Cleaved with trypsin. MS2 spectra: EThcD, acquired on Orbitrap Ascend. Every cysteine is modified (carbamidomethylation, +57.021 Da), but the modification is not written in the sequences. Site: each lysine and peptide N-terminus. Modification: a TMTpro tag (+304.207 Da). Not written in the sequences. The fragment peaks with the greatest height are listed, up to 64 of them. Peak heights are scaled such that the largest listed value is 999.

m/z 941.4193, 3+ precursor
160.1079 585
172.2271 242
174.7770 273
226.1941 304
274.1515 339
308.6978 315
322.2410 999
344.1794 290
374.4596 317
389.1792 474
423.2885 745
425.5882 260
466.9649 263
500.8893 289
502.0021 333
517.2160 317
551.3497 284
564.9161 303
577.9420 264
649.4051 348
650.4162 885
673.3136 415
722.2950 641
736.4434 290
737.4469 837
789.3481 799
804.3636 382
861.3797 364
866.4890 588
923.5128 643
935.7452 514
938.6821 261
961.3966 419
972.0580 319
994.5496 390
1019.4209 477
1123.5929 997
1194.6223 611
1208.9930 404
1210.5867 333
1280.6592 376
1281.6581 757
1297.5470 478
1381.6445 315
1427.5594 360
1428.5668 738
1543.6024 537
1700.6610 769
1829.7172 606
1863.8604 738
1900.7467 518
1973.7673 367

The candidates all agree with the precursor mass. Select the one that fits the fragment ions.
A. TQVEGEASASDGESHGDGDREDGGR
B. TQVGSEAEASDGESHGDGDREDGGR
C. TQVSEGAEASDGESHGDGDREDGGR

TQVSEGAEASDGESHGDGDREDGGR, listed as C.

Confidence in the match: confident
Annotated peaks: z3+H 274.1515, z4+H 389.1792, c1 423.2885, z5 517.2160, c2 551.3497, c3-H 649.4051, c3 650.4162, z6 673.3136, y14(2+) 722.2950, c4-H 736.4434, c4 737.4469, z7+H 789.3481, y7 804.3636, y8 861.3797, c5 866.4890, c6 923.5128, prec-NH3(3+) 935.7452, z9+H 961.3966, c7 994.5496, c8 1123.5929, c9 1194.6223, y24(2+) 1208.9930, c10-H 1280.6592, c10 1281.6581, z14 1427.5594, z14+H 1428.5668, z15+H 1543.6024, z17 1700.6610, z18 1829.7172, c16 1863.8604, z19 1900.7467, y20 1973.7673